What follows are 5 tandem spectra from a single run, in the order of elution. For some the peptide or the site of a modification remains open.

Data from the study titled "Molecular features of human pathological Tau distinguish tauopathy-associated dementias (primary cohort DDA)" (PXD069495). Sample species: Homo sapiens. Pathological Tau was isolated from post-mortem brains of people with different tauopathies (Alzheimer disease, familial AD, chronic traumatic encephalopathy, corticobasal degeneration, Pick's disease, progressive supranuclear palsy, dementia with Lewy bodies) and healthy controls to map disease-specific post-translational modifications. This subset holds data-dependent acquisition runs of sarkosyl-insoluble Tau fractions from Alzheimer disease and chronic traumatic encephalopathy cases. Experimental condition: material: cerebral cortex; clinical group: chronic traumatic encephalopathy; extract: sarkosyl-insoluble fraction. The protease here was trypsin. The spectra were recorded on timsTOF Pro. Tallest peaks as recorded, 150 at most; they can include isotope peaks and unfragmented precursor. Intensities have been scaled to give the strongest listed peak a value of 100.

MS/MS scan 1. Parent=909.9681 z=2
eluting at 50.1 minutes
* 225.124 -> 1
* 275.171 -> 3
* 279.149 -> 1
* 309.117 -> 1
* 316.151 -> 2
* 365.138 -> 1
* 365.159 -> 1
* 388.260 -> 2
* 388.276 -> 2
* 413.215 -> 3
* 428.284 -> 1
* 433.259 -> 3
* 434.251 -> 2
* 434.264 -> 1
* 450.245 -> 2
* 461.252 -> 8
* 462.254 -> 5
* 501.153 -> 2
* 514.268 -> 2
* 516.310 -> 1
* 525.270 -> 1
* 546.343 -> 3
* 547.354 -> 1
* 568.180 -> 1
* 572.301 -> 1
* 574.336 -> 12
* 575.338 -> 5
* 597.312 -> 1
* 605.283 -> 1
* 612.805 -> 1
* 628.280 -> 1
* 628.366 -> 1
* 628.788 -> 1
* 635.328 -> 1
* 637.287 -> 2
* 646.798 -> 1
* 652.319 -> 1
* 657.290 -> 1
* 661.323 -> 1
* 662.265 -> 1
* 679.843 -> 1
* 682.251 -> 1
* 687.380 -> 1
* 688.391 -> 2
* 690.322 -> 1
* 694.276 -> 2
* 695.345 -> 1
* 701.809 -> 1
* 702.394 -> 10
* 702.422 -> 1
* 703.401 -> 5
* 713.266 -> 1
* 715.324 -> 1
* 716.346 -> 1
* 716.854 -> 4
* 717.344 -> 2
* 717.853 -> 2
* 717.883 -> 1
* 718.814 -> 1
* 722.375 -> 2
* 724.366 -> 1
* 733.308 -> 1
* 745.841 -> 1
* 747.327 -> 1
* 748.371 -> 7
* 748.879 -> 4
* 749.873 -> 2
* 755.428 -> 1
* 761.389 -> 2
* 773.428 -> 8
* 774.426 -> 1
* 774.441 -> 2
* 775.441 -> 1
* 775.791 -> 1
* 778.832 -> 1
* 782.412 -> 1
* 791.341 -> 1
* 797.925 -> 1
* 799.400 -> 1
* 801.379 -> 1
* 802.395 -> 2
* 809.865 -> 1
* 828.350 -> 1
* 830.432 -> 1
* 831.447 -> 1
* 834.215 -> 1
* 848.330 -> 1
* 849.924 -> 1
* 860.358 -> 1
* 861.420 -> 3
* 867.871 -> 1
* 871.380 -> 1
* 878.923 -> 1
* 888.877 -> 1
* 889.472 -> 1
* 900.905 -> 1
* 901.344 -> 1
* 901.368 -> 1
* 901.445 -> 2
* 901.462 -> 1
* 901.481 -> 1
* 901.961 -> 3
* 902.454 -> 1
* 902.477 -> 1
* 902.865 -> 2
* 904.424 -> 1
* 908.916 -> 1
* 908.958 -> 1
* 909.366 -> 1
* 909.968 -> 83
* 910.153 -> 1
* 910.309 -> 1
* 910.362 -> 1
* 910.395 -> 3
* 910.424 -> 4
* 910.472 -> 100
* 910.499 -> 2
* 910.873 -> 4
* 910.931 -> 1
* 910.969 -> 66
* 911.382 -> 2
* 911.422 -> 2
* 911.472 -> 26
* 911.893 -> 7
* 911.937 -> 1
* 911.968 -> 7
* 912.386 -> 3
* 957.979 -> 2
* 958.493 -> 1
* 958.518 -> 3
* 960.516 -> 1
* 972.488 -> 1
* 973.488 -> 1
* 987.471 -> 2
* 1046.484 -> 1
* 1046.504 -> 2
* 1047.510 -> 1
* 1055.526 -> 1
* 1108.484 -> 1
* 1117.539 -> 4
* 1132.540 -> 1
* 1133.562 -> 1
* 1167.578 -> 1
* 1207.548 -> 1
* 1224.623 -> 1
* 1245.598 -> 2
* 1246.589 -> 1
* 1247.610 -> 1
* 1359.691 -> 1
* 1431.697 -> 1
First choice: [-18.0106]-EIVHIQAGQC[+71.0371]GNQIGAK
Reliability: very low, 35%
Other contenders: [-18.0106]-EIVHLQAGQC[+71.0371]GNQIGAK, very low, 35%; something else, very low, 30%
The I/L forms fit the peaks equally well.
Fragment ions, taking the likeliest candidate: 225.124 (b2) | 275.171 (y3) | 388.260 (y4) | 413.215 (internal-GNQI) | 450.245 (internal-HIQA) | 461.252 (b4) | 462.254 (b4+i) | 516.310 (y5) | 546.343 (a5) | 574.336 (b5) | 575.338 (b5+i) | 652.319 (b12²⁺) | 679.843 (y13²⁺) | 687.380 (y7) | 702.394 (b6) | 703.401 (b6+i) | 716.346 (b13²⁺) | 748.371 (y14²⁺) | 748.879 (y14²⁺+i) | 755.428 (b7-H2O) | 773.428 (b7) | 774.426 (b7+i) | 797.925 (y15²⁺) | 861.420 (y8) | 901.462 (precursor-NH3²⁺) | 909.968 (precursor²⁺) | 958.518 (b9) | 1046.504 (y10) | 1047.510 (y10+i) | 1117.539 (y11) | 1132.540 (b10) | 1245.598 (y12) | 1431.697 (b13)

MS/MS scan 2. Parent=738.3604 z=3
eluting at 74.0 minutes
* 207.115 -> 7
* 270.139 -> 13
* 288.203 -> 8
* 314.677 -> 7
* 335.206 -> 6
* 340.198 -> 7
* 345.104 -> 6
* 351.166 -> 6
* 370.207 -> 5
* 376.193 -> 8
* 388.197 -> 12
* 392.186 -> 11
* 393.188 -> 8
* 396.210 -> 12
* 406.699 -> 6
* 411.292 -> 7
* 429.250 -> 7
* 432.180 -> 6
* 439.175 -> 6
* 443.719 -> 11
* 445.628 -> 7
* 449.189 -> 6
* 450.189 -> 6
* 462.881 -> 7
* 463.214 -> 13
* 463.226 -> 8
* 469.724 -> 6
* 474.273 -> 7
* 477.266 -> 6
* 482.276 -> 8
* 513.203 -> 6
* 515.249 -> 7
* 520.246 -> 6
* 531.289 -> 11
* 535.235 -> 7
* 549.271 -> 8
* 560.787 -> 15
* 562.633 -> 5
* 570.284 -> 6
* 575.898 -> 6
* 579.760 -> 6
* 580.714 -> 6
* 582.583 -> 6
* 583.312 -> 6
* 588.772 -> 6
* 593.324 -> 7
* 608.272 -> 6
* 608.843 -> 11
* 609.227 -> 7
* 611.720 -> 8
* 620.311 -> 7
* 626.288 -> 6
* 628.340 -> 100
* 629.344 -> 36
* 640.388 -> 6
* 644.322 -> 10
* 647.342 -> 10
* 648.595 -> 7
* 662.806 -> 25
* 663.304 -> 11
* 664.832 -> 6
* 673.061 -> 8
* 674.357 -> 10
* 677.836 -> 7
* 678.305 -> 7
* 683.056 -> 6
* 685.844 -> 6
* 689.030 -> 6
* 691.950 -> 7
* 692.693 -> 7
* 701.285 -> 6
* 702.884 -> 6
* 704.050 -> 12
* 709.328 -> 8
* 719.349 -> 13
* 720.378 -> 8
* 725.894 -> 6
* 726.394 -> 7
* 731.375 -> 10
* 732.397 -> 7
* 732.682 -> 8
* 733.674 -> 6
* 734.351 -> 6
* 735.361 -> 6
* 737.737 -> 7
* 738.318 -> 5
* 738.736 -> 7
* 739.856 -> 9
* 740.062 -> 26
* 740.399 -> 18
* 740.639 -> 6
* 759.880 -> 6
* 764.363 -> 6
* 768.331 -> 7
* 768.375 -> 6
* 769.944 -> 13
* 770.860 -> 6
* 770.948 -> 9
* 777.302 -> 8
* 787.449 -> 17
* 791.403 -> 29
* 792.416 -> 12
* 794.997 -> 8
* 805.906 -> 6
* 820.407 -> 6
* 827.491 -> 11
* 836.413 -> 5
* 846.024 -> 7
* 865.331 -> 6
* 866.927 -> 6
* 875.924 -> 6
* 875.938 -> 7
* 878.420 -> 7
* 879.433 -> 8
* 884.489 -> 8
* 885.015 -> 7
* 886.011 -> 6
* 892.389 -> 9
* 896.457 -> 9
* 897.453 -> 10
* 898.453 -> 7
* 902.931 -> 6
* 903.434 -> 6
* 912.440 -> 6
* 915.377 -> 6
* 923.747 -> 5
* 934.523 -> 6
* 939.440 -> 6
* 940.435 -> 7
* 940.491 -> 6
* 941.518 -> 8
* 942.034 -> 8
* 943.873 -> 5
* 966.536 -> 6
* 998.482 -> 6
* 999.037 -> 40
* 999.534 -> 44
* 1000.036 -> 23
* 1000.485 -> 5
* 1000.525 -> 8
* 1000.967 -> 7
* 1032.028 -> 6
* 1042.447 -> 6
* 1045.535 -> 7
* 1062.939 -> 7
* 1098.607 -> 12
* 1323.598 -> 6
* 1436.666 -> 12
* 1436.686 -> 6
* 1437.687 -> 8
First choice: DLYANTVLSGGT[-18.0106]TM[+15.9949]YPGIADR
Reliability: low, 45%
Other contenders: DLYANTVLS[-18.0106]GGTTM[+15.9949]YPGIADR, very low, 30%; DLYANTVLSGGTT[-18.0106]M[+15.9949]YPGIADR, very low, 10%; something else, very low, 15%
Too few site-determining ions to place the modification firmly.
Fragment ions, taking the likeliest candidate: 314.677 (y6²⁺) | 392.186 (b3) | 396.210 (y7²⁺) | 463.214 (b4) | 469.724 (y8²⁺) | 474.273 (y4) | 520.246 (y9²⁺) | 531.289 (y5) | 628.340 (y6) | 629.344 (y6+i) | 678.305 (b6) | 732.682 (precursor-NH3³⁺) | 759.880 (y15-NH3²⁺) | 768.375 (y15²⁺) | 791.403 (y7) | 866.927 (y17-H2O²⁺) | 875.924 (y17²⁺) | 902.931 (y18-NH3²⁺) | 903.434 (y18-NH3²⁺+i) | 1323.598 (y13) | 1436.666 (y14)

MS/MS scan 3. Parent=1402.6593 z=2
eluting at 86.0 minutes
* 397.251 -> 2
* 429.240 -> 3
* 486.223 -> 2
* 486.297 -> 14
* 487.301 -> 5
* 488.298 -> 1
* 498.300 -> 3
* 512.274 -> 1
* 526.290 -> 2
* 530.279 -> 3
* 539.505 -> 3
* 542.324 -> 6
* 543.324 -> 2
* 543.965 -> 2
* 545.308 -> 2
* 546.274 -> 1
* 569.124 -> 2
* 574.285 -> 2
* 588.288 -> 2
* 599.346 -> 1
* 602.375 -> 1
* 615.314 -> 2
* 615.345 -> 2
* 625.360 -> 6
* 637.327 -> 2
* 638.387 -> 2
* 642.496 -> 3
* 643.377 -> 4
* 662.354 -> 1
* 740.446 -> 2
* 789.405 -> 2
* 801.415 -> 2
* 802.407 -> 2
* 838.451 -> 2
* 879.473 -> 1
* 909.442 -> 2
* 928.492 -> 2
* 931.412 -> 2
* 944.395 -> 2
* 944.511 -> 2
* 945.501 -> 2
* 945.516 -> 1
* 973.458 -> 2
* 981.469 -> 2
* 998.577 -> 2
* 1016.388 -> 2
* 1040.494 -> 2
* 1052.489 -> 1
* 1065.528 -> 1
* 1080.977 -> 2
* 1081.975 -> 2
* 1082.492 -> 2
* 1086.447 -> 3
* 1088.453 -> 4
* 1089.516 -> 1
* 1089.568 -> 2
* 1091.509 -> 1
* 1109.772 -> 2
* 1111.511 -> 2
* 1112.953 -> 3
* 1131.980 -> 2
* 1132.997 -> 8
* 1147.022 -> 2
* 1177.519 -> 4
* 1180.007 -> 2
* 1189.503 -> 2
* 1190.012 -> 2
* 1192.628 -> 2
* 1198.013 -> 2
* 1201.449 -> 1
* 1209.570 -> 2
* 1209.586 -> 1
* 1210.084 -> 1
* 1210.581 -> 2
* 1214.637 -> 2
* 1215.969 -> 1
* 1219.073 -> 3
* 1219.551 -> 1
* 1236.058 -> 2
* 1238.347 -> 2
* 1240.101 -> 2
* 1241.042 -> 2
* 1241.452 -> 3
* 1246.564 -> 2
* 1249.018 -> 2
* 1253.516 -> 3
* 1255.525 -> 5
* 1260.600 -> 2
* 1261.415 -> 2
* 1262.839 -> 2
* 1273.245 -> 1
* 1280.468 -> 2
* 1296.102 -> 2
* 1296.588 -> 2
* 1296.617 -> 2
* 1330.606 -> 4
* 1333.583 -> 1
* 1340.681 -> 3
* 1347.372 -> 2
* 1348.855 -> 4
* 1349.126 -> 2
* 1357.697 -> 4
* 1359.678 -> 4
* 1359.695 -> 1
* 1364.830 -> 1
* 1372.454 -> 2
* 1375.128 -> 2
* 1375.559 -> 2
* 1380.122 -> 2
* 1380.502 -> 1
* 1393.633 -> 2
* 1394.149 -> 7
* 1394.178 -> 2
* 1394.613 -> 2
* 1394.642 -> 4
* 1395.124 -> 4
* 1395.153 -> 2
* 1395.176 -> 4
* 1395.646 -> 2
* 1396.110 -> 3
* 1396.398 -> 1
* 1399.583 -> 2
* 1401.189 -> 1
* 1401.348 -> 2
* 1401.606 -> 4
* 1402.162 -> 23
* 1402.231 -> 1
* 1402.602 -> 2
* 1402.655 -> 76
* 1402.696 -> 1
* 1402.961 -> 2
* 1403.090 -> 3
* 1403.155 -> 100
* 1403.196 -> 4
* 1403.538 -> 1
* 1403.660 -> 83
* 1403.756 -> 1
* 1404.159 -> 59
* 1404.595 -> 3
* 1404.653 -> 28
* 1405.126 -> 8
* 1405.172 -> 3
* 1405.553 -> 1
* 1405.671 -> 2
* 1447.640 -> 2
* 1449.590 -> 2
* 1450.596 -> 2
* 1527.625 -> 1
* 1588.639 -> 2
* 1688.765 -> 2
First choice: LTVIDTPGFGDQINN[+0.9840]ENC[+71.0371]WEPIEK
Reliability: very low, 35%
Other contenders: LTVIDTPGFGDQINNEN[+0.9840]C[+71.0371]WEPIEK, very low, 30%; LTVIDTPGFGDQIN[+0.9840]NENC[+71.0371]WEPIEK, very low, 20%; something else, very low, 15%
Too few site-determining ions to place the modification firmly.
Source protein: Neuronal-specific septin-3 (SEPTIN3, Q9UH03); Location: 121-144
Fragment ions, taking the likeliest candidate: 486.297 (y4) | 487.301 (y4+i) | 542.324 (b5) | 543.324 (b5+i) | 615.345 (y5) | 625.360 (b6-H2O) | 643.377 (b6) | 801.415 (y6) | 944.511 (b9) | 945.516 (b9+i) | 1089.516 (y8) | 1131.980 (y19²⁺) | 1189.503 (y20²⁺) | 1190.012 (y20²⁺+i) | 1333.583 (y10) | 1340.681 (b13-NH3) | 1357.697 (b13) | 1393.633 (precursor-H2O²⁺) | 1394.149 (precursor-NH3²⁺) | 1394.642 (precursor-NH3²⁺+i) | 1395.153 (precursor-NH3²⁺+2i) | 1395.646 (precursor-NH3²⁺+3i) | 1402.655 (precursor²⁺) | 1447.640 (y11) | 1688.765 (y13)

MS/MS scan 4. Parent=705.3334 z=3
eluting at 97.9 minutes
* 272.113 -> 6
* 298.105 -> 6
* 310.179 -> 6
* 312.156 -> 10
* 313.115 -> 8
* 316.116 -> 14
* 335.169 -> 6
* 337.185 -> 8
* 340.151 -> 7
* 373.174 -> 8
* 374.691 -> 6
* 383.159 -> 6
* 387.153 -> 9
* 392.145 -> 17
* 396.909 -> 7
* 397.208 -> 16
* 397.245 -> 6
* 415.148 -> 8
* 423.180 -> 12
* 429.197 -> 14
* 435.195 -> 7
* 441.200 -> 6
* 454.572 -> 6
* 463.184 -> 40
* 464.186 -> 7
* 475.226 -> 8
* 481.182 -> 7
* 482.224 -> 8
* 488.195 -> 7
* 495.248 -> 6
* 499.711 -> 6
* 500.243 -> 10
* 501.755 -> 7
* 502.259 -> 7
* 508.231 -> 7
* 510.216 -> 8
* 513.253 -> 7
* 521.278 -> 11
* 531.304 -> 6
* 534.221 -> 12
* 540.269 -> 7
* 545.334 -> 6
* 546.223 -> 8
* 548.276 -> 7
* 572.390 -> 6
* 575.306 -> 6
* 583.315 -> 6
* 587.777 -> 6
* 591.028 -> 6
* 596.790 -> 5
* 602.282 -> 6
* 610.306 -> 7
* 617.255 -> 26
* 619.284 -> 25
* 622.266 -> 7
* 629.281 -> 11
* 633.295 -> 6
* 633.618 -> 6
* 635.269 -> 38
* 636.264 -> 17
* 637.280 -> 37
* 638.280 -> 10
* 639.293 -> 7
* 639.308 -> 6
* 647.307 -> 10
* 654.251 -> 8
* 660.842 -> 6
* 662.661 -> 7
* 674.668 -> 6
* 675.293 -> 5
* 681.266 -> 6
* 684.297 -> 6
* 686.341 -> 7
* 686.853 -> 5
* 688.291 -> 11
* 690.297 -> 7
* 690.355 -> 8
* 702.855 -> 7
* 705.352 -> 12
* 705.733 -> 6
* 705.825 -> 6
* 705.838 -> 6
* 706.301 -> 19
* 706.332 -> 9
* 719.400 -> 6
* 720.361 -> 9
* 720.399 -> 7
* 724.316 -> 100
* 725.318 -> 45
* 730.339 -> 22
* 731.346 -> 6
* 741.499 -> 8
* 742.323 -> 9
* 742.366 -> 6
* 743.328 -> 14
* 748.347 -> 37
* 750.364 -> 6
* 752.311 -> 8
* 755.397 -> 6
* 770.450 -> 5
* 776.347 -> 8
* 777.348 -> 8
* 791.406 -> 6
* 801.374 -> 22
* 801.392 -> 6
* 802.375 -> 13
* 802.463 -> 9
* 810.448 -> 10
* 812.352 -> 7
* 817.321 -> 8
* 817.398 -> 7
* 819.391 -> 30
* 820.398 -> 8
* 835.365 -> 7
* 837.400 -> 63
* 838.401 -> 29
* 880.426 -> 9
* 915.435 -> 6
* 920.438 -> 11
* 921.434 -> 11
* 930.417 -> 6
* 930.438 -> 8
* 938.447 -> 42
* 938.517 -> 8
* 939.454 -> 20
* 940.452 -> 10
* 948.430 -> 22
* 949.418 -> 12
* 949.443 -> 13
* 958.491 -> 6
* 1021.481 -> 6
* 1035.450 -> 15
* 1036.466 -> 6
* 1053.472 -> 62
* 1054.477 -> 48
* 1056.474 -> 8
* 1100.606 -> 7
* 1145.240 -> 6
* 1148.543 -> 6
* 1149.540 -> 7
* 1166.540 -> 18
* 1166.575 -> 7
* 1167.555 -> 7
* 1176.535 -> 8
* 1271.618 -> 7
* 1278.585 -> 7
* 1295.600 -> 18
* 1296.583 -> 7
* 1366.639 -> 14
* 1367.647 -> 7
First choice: TAFDEAIAELDTLSEE[-18.0106]SYK
Reliability: low, 55%
Other contenders: TAFDEAIAELDTLSE[-18.0106]ESYK, very low, 35%; something else, very low, 10%
Too few site-determining ions to place the modification firmly.
Source protein: 14-3-3 protein zeta/delta (YWHAZ, P63104); Location: 194-212
Fragment ions, taking the likeliest candidate: 298.105 (internal-DEA-H2O) | 310.179 (y2) | 316.116 (internal-DEA) | 392.145 (internal-FDE) | 397.208 (y3) | 415.148 (internal-SEE[-18.0106]S) | 429.197 (internal-DEAI) | 435.195 (b4) | 441.200 (internal-LSEE[-18.0106]) | 463.184 (internal-AFDE) | 464.186 (internal-AFDE+i) | 508.231 (y4) | 546.223 (b5-H2O) | 617.255 (b6-H2O) | 619.284 (y5-H2O) | 635.269 (b6) | 637.280 (y5) | 638.280 (y5+i) | 639.293 (y11-H2O²⁺) | 724.316 (y6) | 725.318 (y6+i) | 730.339 (b7-H2O) | 731.346 (b7-H2O+i) | 748.347 (b7) | 801.374 (b8-H2O) | 802.375 (b8-H2O+i) | 819.391 (b8) | 820.398 (b8+i) | 837.400 (y7) | 838.401 (y7+i) | 920.438 (y8-H2O) | 921.434 (y8-H2O+i) | 930.417 (b9-H2O) | 938.447 (y8) | 939.454 (y8+i) | 940.452 (y8+2i) | 948.430 (b9) | 1035.450 (y9-H2O) | 1053.472 (y9) | 1054.477 (y9+i) | 1148.543 (y10-H2O) | 1149.540 (y10-NH3) | 1166.540 (y10) | 1176.535 (b11) | 1278.585 (y11-NH3) | 1295.600 (y11) | 1366.639 (y12) | 1367.647 (y12+i)

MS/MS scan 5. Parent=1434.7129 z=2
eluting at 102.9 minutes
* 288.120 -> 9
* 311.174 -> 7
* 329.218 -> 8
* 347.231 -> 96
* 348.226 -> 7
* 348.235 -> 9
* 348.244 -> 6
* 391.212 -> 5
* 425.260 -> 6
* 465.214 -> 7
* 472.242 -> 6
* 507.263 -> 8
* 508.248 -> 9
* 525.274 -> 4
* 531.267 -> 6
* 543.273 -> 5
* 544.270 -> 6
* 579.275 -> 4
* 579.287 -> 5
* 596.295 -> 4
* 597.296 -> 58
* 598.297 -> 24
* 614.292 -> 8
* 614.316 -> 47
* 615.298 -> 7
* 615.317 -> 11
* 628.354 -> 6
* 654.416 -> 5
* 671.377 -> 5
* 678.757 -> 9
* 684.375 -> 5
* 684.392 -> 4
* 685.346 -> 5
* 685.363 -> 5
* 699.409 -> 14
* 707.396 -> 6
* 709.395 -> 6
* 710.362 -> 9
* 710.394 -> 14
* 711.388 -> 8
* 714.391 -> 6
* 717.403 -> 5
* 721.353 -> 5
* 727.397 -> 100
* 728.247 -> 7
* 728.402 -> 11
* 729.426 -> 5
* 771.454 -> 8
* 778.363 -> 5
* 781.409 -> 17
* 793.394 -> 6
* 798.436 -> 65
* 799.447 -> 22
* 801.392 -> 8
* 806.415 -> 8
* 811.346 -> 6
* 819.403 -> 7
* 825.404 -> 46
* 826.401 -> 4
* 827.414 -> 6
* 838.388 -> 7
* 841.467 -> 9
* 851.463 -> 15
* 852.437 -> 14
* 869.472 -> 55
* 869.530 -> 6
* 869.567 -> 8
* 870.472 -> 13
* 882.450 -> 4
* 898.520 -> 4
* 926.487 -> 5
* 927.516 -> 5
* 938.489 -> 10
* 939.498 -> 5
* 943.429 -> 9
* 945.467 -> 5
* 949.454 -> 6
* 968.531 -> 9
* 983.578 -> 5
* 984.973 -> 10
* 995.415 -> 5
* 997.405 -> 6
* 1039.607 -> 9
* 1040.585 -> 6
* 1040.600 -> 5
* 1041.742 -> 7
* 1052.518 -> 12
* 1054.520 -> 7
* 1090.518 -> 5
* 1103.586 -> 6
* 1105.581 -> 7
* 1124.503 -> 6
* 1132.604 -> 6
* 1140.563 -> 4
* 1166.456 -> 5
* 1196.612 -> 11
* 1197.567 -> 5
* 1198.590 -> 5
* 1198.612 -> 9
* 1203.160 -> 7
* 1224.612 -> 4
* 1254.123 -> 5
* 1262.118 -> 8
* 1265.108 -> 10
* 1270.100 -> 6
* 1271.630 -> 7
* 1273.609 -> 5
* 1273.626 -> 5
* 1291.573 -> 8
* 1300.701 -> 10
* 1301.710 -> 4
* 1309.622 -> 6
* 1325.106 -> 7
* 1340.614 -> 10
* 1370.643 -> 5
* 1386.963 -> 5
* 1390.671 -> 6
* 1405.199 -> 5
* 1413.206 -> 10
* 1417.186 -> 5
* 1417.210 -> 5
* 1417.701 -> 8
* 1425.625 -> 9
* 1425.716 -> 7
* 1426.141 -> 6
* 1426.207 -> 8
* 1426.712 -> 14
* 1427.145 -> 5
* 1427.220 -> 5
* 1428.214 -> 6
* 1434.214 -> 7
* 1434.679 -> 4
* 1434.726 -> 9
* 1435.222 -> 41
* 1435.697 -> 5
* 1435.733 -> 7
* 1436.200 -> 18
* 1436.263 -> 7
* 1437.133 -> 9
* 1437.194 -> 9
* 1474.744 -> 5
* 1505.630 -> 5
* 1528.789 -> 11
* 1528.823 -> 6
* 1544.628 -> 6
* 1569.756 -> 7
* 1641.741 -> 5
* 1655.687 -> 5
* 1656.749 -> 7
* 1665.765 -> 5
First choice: no reliable match